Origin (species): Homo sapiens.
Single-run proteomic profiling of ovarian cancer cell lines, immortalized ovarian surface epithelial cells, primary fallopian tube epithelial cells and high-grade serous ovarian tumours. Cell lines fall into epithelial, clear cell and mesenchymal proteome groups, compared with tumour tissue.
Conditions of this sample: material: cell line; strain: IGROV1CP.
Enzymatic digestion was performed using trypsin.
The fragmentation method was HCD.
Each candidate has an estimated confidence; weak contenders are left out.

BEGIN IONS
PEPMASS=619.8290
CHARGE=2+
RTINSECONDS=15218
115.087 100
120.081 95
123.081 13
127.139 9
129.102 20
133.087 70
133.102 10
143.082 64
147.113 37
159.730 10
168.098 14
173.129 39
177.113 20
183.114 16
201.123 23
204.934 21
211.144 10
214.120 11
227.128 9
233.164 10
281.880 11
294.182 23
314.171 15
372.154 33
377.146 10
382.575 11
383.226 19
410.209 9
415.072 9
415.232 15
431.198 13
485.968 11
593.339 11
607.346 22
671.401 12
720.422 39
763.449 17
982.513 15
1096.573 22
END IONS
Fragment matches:
y1: 147.113
y2: 294.182
y5: 607.346
y6: 720.422
y8: 982.513
y9: 1096.573
b1: 143.082
b3: 372.154
y1-H2O: 129.102
a1: 115.087
internal-LAE: 314.171
internal-NDF: 377.146
immonium F: 120.081
Rank 1: [Carbamyl]-VNDFLAEIFK
How sure: very strong
Modified residues: carbamylation on the N-terminus
Molecular formula: C58H87N13O17
Calculated mass: 1237.6343 Da
Intensity explained: 54%
Protein match: Cytoskeleton-associated protein 5 (CKAP5, Q14008)
Taxon: Homo sapiens